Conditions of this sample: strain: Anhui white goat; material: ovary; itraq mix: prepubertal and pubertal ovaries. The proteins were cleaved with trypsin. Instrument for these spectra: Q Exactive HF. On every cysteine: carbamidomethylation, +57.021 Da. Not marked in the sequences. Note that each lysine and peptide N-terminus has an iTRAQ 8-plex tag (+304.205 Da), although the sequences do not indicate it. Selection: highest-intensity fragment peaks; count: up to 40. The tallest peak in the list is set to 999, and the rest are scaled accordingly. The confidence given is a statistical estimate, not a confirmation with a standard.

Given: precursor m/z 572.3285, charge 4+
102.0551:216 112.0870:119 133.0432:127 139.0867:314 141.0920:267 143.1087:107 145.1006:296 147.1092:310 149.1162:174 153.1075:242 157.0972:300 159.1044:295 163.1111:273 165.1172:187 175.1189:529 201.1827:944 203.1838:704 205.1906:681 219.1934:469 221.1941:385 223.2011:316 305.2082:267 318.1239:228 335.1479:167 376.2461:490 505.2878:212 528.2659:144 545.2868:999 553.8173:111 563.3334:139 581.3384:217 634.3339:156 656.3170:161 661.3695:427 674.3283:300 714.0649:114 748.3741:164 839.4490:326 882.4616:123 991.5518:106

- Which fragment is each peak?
  545.2868 → y4
175.1189 → y1
376.2461 → b1
674.3283 → y5
318.1239 → y2-NH3
581.3384 → b7^3+
102.0551 → E immonium
505.2878 → b2
335.1479 → y2
748.3741 → b4
656.3170 → y5-H2O
634.3339 → b3
528.2659 → y4-NH3
133.0432 → C(cam) immonium
112.0870 → R-NH3 immonium
553.8173 → y6^2+

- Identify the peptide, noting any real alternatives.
  AEENKKEPLCR
Estimated confidence: near certain

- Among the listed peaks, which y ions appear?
  y1, y2, y4, y5 and y6.

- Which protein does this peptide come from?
  Ubiquitin family domain containing 1 (A0A8C2SAX1), residues 240 to 250 (shared; other genes: 6).